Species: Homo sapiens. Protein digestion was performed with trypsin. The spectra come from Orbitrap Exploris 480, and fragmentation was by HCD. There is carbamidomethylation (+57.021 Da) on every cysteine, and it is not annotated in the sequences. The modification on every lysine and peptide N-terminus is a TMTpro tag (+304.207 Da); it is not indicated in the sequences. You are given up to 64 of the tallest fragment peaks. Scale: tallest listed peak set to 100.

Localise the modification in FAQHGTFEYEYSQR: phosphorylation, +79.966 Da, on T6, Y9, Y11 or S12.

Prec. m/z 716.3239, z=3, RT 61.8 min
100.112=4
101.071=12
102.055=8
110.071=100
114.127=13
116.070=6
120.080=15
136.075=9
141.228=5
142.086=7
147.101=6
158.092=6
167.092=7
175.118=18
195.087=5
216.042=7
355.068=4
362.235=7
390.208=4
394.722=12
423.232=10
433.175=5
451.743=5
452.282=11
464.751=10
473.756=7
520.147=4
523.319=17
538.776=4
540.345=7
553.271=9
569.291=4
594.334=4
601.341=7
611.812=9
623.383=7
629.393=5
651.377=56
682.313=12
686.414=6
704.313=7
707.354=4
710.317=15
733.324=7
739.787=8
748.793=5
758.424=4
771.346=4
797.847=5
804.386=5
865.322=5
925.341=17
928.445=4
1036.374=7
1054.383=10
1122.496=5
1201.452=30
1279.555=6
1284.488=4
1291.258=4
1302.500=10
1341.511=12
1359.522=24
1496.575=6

Supporting ion data: y_4 at 553.271, y_5 at 682.313 and b_9 2+ at 733.324. Fit: Y9, not Y11. It is Y9, and not T6, that fits y_6 at 925.341, y_7 at 1054.383 and y_8 at 1201.452. Localization to Y9 is in line with y_4 at 553.271, y_5 at 682.313 and b_9 2+ at 733.324; localization to S12 is not. site: Y9 | peptide: FAQHGTFEY[Phospho]EYSQR.

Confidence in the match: 0.99
Peak assignments: 101.071: immonium Q; 102.055: immonium E; 110.071: immonium H; 120.080: immonium F; 136.075: immonium Y; 158.092: y_1-NH3; 167.092: internal HG-CO; 175.118: y_1; 195.087: internal HG; 216.042: immonium Y(ph); 390.208: y_3; 394.722: b_4 2+; 423.232: b_5 2+; 452.282: b_1; 464.751: b_6-H2O 2+; 473.756: b_6 2+; 520.147: internal FEY[Phospho]; 523.319: b_2; 538.776: b_7-NH3 2+; 553.271: y_4; 611.812: b_8 2+; 623.383: a_3; 651.377: b_3; 682.313: y_5; 710.317: p-H2O 3+; 733.324: b_9 2+; 739.787: y_11-H2O 2+; 748.793: y_11 2+; 797.847: b_10 2+; 925.341: y_6; 1036.374: y_7-H2O; 1054.383: y_7; 1201.452: y_8; 1284.488: y_9-H2O; 1302.500: y_9; 1341.511: y_10-H2O; 1359.522: y_10; 1496.575: y_11